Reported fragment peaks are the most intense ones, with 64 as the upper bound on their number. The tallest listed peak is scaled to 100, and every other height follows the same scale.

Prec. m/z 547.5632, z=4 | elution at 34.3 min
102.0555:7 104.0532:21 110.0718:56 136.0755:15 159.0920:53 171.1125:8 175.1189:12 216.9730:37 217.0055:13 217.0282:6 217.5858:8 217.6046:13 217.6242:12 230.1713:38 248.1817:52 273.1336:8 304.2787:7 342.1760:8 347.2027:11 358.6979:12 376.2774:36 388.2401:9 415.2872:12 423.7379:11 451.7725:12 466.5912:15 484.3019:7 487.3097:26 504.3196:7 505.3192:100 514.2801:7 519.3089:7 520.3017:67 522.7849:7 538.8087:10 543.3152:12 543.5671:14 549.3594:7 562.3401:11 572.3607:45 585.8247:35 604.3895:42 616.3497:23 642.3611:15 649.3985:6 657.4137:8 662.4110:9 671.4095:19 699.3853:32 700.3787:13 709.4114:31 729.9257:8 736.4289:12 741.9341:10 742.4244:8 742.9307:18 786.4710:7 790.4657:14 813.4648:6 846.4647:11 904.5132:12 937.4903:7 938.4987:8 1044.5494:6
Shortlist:
1. (+229.16)-K(+229.16)EGEHMINWVEK(+229.16) | 99%
Modifications: a TMT 6/10/11-plex tag on the N-terminus, a TMT 6/10/11-plex tag on K1 and a TMT 6/10/11-plex tag on K12; Formula: C90[13C]12H162N21[15N]3O26S; Theoretical neutral mass: 2186.2126 Da; Share of listed intensity explained: 50%; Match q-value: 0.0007; Neutral mass: 2186.224 Da; Residues the ladder does not order: K1-E4
Annotation:
102.0555 7 imm. E
104.0532 21 imm. M
110.0718 56 imm. H
136.0755 15 unassigned
159.0920 53 imm. W
171.1125 8 unassigned
175.1189 12 unassigned
216.9730 37 unassigned
217.0055 13 unassigned
217.0282 6 unassigned
217.5858 8 unassigned
217.6046 13 unassigned
217.6242 12 unassigned
230.1713 38 whole tag
248.1817 52 unassigned
273.1336 8 unassigned
304.2787 7 unassigned
342.1760 8 unassigned
347.2027 11 b5+++
358.6979 12 unassigned
376.2774 36 y1
388.2401 9 unassigned
415.2872 12 unassigned
423.7379 11 unassigned
451.7725 12 b4++
466.5912 15 b8+++
484.3019 7 unassigned
487.3097 26 y2-H2O
504.3196 7 unassigned
505.3192 100 y2
514.2801 7 unassigned
519.3089 7 unassigned
520.3017 67 b5++
522.7849 7 unassigned
538.8087 10 unassigned
543.3152 12 unassigned
543.5671 14 unassigned
549.3594 7 unassigned
562.3401 11 unassigned
572.3607 45 unassigned
585.8247 35 b6++
604.3895 42 y3
616.3497 23 unassigned
642.3611 15 b7++
649.3985 6 unassigned
657.4137 8 unassigned
662.4110 9 unassigned
671.4095 19 unassigned
699.3853 32 b8++
700.3787 13 unassigned
709.4114 31 unassigned
729.9257 8 unassigned
736.4289 12 unassigned
741.9341 10 unassigned
742.4244 8 unassigned
742.9307 18 unassigned
786.4710 7 unassigned
790.4657 14 y4
813.4648 6 unassigned
846.4647 11 unassigned
904.5132 12 y5
937.4903 7 unassigned
938.4987 8 unassigned
1044.5494 6 unassigned

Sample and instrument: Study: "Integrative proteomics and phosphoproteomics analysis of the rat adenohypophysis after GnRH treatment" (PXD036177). The sample material stems from Rattus norvegicus. The study asks how gonadotropin-releasing hormone (GnRH) stimulation changes protein abundance and protein phosphorylation in the rat adenohypophysis, in relation to FSH synthesis and secretion. Male rats received a GnRH analog (gonadorelin) or served as negative controls, three pooled replicates per group. Samples were TMT-labelled, combined, fractionated by high-pH HPLC and analysed for the proteome and an IMAC-enriched phosphoproteome. Recorded for this sample: material: adenohypophysis; multiplexed conditions: negative control and GnRH (gonadorelin) treated. Enzyme: trypsin. Acquisition details: instrument Q Exactive HF, fragmentation HCD.